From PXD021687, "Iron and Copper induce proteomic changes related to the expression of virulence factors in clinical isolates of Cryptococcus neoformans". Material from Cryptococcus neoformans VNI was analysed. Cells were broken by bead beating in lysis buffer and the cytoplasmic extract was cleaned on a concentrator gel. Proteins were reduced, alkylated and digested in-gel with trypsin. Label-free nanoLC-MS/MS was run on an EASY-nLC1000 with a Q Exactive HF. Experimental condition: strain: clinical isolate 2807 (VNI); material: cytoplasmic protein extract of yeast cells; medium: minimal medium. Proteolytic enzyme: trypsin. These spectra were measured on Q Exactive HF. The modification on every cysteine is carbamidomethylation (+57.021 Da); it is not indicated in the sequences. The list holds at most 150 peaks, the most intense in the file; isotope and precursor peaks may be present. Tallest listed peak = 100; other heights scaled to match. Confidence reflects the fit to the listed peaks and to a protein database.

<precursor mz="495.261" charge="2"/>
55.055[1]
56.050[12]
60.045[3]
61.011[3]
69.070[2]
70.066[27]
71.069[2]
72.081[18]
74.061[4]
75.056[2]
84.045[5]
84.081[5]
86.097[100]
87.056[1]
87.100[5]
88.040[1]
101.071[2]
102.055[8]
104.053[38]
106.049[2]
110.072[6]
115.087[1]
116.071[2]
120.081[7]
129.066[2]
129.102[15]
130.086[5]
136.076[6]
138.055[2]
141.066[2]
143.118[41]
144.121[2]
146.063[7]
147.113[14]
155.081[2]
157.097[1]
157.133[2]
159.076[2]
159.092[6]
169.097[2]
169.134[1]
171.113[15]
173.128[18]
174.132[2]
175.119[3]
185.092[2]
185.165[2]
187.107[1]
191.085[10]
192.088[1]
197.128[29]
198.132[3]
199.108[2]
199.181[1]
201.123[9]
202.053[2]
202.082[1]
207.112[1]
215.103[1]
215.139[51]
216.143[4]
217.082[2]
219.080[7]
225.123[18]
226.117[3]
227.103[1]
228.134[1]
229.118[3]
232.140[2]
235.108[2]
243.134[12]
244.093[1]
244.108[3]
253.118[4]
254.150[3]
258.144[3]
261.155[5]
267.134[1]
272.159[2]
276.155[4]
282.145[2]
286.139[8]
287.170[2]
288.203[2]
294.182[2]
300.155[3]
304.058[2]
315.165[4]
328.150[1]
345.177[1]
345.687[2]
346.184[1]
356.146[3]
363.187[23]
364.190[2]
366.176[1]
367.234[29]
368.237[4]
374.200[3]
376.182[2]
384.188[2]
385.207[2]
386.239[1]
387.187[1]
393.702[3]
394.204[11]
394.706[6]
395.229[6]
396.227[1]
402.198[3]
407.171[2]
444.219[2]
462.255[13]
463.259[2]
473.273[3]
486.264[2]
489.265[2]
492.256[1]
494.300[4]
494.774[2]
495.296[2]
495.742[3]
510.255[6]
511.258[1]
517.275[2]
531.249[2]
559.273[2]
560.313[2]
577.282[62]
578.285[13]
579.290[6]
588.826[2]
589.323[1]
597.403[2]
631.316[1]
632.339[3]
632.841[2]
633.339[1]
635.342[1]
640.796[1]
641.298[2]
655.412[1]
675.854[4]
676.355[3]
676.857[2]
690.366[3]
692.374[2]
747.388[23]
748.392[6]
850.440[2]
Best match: ELGIDVSEK
Confidence: confident
Alternative assignments: none found
Elemental formula: C42H72N10O17 | Intensity explained: 57% | Cleavages seen: 7 of 8 | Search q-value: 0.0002 | From protein: dTDP-4-dehydrorhamnose reductase (CNAG_03725, J9VII7) | Organism: Cryptococcus neoformans | Precursor neutral mass: 988.507 Da | Stretches of unproven order: E1-L2
Explained peaks: 147.11 is y1+, 276.16 is y2+, 363.19 is y3+, 462.26 is y4+, 577.28 is y5+, 690.37 is y6+, 345.69 is y6++, 747.39 is y7+, 374.20 is y7++, 243.13 is b2+, 300.16 is b3+, 129.10 is y1-H2O+, 130.09 is y1-NH3+, 258.14 is y2-H2O+, 345.18 is y3-H2O+, 559.27 is y5-H2O+, 225.12 is b2-H2O+, 282.15 is b3-H2O+, 395.23 is b4-H2O+, 510.26 is b5-H2O+, 102.06 is a1+, 215.14 is a2+, 272.16 is a3+, 143.12 is internal LG-CO, 169.10 is internal VS-H2O, 171.11 is internal LG, 187.11 is internal VS, 201.12 is internal ID-CO, 215.10 is internal DV, 217.08 is internal SE, 229.12 is internal ID, 286.14 is internal GID, 385.21 is internal GIDV, 60.05 is imm S, 72.08 is imm V, 84.05 is imm E-H2O, 84.08 is imm K-NH3, 86.10 is imm L/I, 88.04 is imm D, 87.10 is imm L/I 13C, 144.12 is internal LG-CO 13C, 216.14 is a2+ 13C, 364.19 is y3+ 13C, 463.26 is y4+ 13C, 511.26 is b5-H2O+ 13C, 578.29 is y5+ 13C, 579.29 is y5+ 13C2, 748.39 is y7+ 13C